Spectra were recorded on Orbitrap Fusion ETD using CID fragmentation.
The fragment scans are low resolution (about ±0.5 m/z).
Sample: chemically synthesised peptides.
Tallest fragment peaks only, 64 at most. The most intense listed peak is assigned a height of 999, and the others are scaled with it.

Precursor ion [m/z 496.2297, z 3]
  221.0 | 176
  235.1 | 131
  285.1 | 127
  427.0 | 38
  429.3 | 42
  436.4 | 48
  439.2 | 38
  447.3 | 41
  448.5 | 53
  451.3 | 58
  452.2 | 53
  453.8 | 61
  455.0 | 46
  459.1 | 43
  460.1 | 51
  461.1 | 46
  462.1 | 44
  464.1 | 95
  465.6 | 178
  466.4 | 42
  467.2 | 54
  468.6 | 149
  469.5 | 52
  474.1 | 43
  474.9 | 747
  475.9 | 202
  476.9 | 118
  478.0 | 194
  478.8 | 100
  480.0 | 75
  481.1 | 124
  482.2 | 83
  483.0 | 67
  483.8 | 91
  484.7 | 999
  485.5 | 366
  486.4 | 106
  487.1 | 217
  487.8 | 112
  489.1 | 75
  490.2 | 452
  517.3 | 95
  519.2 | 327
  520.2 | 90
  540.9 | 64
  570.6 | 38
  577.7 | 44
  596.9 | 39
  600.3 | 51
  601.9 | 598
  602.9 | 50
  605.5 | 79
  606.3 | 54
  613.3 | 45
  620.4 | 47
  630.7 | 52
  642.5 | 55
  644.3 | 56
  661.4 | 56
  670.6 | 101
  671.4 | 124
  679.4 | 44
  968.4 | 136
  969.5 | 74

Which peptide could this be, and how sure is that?
M[+15.9949]HPHPPQEPSADK, probability 99%

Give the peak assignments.
285.1: b2
436.4: y8++
484.7: y9++
490.2: precursor-H2O+++
517.3: y5
519.2: b4
520.2: b4 13C
577.7: b10++
601.9: y11++
613.3: b11++
670.6: y12++
968.4: y9
969.5: y9 13C

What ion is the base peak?
The peak at m/z 484.7 belongs to y9++, i.e. the last 9 residues (PPQEPSADK), charge 2+.